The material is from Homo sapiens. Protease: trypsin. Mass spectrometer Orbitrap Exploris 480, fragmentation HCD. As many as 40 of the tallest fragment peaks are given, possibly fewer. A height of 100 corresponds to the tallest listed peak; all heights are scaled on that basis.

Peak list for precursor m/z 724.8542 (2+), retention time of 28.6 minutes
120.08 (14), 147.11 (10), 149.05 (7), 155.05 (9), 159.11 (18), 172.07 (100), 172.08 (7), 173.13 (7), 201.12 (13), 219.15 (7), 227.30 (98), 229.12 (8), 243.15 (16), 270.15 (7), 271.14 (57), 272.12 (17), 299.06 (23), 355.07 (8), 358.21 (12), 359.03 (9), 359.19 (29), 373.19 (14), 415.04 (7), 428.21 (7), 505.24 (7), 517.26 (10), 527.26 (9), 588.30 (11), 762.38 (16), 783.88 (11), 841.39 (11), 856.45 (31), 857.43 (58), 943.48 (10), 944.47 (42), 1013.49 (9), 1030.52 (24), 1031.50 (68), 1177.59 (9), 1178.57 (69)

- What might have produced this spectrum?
  GNVFSSPTAAGTPN[Deamidated]K
Estimated confidence: fairly high
Runners-up: none in contention

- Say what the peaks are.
  172.07 b2
1178.57 y12
1031.50 y11
857.43 y9
271.14 b3
944.47 y10
359.19 y3
272.12 internal SSP
243.15 a3
120.08 imm F
588.30 y6
147.11 y1
517.26 y5
155.05 b2-NH3
1013.49 y11-H2O
505.24 b5
270.15 internal PTA